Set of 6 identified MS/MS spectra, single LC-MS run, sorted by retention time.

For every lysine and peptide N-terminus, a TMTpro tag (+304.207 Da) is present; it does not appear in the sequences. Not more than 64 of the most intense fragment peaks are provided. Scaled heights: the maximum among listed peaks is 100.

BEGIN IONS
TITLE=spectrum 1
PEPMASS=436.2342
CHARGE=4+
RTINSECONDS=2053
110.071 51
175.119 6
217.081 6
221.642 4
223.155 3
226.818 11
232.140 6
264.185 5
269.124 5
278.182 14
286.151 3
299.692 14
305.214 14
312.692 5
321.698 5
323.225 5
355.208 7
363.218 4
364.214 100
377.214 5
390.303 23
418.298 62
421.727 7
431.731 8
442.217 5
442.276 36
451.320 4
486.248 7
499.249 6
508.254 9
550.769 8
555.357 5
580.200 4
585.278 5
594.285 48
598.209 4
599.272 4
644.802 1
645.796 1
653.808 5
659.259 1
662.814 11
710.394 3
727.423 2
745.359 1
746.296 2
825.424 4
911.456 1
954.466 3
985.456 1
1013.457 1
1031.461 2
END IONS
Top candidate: IHSEEDERPIGR (near certain)
PTMs: only the fixed ones; Neutral mass: 1740.908 Da
What each peak is: 110.071: H immonium; 175.119: y1+; 217.081: int. SE; 221.642: y4++; 232.140: y2+; 278.182: b2++; 286.151: int. ER; 299.692: y5++; 305.214: intact tag; 312.692: b3-H2O++; 321.698: b3++; 355.208: y6-H2O++; 364.214: y6++; 377.214: b4-H2O++; 390.303: a1+; 418.298: b1+; 421.727: y7++; 431.731: parent-H2O++++; 442.217: y11+++; 442.276: y4+; 486.248: y8++; 499.249: b6-H2O++; 508.254: b6++; 550.769: y9++; 555.357: b2+; 585.278: y10-H2O++; 594.285: y10++; 653.808: y11-H2O++; 662.814: y11++; 710.394: y6-NH3+; 727.423: y6+; 825.424: y7-NH3+; 954.466: y8-NH3+

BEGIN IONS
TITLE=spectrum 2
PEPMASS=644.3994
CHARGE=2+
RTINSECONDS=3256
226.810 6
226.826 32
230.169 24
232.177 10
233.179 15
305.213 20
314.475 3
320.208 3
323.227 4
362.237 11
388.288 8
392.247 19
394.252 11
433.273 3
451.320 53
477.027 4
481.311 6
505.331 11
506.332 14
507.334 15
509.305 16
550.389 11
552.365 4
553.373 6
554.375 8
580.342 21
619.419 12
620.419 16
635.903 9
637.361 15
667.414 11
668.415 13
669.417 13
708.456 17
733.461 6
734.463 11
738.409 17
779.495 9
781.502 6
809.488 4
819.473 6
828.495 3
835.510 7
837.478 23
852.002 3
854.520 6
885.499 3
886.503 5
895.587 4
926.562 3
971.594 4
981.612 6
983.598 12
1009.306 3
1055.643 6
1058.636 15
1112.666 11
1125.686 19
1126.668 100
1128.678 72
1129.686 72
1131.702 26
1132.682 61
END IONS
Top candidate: GFAGTVK (near certain)
PTMs: only the fixed ones; Neutral mass: 1286.784 Da
What each peak is: 305.213: intact tag; 362.237: b1+; 451.320: y1+; 481.311: a2+; 509.305: b2+; 550.389: y2+; 580.342: b3+; 637.361: b4+; 708.456: y4+; 738.409: b5+; 779.495: y5+; 809.488: a6+; 819.473: b6-H2O+; 837.478: b6+; 926.562: y6+

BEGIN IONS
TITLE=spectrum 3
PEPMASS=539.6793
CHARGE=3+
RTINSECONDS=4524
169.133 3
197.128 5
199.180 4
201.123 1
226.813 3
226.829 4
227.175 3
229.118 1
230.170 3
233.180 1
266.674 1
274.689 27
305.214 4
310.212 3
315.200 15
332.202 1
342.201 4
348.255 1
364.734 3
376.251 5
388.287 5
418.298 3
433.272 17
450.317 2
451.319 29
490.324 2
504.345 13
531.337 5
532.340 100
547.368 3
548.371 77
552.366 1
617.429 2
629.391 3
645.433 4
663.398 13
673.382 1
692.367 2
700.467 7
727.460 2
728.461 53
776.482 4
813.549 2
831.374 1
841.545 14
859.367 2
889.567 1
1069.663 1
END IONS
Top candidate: AGVPVLIDPK (near certain)
PTMs: only the fixed ones; Neutral mass: 1616.016 Da
What each peak is: 169.133: int. VP-CO; 197.128: int. VP; 199.180: int. LI-CO; 201.123: int. ID-CO; 227.175: int. LI; 229.118: int. ID; 274.689: y2++; 305.214: intact tag; 310.212: int. PVL; 332.202: y3++; 342.201: int. LID; 348.255: a1+; 376.251: b1+; 433.272: b2+; 451.319: y1+; 504.345: a3+; 532.340: b3+; 548.371: y2+; 629.391: b4+; 663.398: y3+; 700.467: a5+; 728.461: b5+; 776.482: y4+; 813.549: a6+; 841.545: b6+; 889.567: y5+; 1069.663: b8+

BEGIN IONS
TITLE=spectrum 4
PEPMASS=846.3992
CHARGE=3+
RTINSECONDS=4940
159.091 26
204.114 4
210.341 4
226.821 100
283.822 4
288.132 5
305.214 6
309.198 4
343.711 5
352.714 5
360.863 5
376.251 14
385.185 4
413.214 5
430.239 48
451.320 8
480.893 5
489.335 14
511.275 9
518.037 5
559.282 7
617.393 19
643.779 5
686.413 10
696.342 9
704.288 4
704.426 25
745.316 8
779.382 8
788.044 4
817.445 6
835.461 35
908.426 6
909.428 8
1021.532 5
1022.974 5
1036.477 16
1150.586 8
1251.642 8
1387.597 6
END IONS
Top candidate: ALQSMWETWQEM[Oxidation]HEPGTR (near certain)
PTMs: oxidation on M12; Neutral mass: 2536.176 Da
What each peak is: 159.091: W immonium; 288.132: int. TW; 305.214: intact tag; 376.251: b1+; 413.214: y4-NH3+; 430.239: y4+; 489.335: b2+; 559.282: y5+; 617.393: b3+; 643.779: y10++; 686.413: b4-H2O+; 696.342: y6+; 704.426: b4+; 779.382: y7-CH4SO+; 817.445: b5-H2O+; 835.461: b5+; 1021.532: b6+; 1036.477: y9-CH4SO+; 1150.586: b7+; 1251.642: b8+; 1387.597: y11+

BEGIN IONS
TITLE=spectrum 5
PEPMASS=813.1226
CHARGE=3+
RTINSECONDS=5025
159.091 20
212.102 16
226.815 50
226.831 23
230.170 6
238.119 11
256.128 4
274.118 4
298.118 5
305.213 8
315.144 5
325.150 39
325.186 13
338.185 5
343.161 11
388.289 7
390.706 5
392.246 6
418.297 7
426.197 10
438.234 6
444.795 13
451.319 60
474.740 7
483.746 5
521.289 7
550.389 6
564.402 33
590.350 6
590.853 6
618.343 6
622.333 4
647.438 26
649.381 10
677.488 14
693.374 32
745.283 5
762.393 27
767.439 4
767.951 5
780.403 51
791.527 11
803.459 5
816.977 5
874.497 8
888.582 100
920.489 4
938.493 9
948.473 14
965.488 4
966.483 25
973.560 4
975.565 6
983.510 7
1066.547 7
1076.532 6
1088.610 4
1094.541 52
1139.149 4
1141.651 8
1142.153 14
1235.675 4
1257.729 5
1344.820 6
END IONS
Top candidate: SETASWQPSASIPNLLK (near certain)
PTMs: only the fixed ones; Neutral mass: 2436.346 Da
What each peak is: 159.091: W immonium; 212.102: int. PN; 238.119: int. PSA-H2O; 256.128: int. PSA; 274.118: int. SW; 305.213: intact tag; 315.144: int. WQ; 325.186: int. IPN; 343.161: int. PSAS; 392.246: b1+; 444.795: y5++; 451.319: y1+; 521.289: b2+; 564.402: y2+; 622.333: b3+; 677.488: y3+; 693.374: b4+; 762.393: b5-H2O+; 780.403: b5+; 791.527: y4+; 888.582: y5+; 938.493: a6+; 948.473: b6-H2O+; 966.483: b6+; 1066.547: a7+; 1076.532: b7-H2O+; 1094.541: b7+

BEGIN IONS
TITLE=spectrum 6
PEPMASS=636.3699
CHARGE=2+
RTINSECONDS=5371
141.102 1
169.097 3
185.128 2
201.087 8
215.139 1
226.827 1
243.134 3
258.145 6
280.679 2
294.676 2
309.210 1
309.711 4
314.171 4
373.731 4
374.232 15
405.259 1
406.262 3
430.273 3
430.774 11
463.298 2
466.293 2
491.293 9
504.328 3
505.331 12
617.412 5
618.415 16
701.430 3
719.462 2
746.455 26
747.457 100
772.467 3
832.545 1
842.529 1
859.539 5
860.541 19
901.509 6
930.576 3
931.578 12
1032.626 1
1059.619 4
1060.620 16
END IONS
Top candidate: WPLAELPAA (very likely)
PTMs: only the fixed ones; Neutral mass: 1270.725 Da
What each peak is: 258.145: y3+; 463.298: a1+; 491.293: b1+; 701.430: b3+; 772.467: b4+; 901.509: b5+

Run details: Digestion was done with trypsin. Data were collected on Orbitrap Fusion Lumos.